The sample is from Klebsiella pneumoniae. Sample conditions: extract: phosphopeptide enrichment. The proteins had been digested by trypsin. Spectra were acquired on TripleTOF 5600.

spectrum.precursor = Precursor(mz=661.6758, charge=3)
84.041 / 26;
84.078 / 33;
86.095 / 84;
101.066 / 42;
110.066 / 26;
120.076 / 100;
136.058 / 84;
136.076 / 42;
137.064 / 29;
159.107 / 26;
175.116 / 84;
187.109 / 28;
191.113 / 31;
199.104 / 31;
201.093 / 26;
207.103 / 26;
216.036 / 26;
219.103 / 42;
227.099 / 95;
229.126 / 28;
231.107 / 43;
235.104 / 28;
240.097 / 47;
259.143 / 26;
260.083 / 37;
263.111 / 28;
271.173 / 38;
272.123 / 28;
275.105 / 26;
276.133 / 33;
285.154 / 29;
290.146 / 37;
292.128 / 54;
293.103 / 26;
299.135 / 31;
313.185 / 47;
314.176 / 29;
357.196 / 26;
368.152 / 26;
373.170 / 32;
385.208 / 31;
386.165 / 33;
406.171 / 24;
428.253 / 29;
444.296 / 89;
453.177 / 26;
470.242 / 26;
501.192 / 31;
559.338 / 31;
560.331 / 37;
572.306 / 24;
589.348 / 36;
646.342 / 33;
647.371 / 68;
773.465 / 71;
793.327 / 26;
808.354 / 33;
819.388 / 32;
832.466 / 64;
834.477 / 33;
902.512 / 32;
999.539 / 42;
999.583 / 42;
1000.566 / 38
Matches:
#1 FAAYQQQFPELAAELTR | highly likely, 90%
Mods: none
Chemical formula: C91H135N23O27
Precursor error: +8.0 ppm
Cleavages seen: 5 of 16
Observed mass: 1982.006 Da
Stretches of unproven order: F1-A3, Y4-F8, L11-T16
Assignments: 86.10 -> Imm-L/I, 175.12 -> y1+, 773.47 -> y7+, 136.08 -> Imm-Y, 999.54 -> y9+, 290.15 -> b3+, 902.51 -> y8+, 819.39 -> b7-H2O+, 259.14 -> y2-NH3+, 572.31 -> y5-NH3+